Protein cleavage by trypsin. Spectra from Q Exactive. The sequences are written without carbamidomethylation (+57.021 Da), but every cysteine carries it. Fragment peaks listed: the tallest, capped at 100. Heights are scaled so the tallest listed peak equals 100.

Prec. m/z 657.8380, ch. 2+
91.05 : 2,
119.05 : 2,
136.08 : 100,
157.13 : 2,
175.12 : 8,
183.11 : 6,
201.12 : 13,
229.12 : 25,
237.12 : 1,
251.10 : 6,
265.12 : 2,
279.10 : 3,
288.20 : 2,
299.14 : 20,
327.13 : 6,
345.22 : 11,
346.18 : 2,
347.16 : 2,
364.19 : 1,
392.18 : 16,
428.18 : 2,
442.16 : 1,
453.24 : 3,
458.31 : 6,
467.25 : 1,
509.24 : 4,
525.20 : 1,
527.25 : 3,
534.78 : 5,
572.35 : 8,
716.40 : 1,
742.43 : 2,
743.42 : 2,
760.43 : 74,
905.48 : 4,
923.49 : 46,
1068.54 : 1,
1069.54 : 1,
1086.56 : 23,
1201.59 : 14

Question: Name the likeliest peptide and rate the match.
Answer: LDYYTSNIGLR (prob. 99%)

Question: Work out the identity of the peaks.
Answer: immonium Y (136.08); y1 (175.12); a2 (201.12); b2 (229.12); internal YT-CO (237.12); internal DY-CO (251.10); internal YT (265.12); internal DY (279.10); y2 (288.20); internal YY-CO (299.14); internal YY (327.13); y3 (345.22); a3 (364.19); b3 (392.18); internal YYT (428.18); internal DYY (442.16); y8-H2O(2+) (453.24); y4 (458.31); y9-H2O(2+) (534.78); y5 (572.35); y7-H2O (742.43); y7 (760.43); y8-H2O (905.48); y8 (923.49); y9-H2O (1068.54); y9-NH3 (1069.54); y9 (1086.56); y10 (1201.59)

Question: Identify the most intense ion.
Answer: m/z 136.08: immonium Y, the immonium ion of tyrosine.

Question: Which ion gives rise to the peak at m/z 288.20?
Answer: m/z 288.20 is labelled y2, which refers to the last 2 residues (LR), charge 1+.

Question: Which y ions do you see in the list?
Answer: y1, y2, y3, y4, y5, y7, y8, y9 and y10.

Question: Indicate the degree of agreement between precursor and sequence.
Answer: m/z calculated: 657.8381. Resulting error: -0.1 ppm.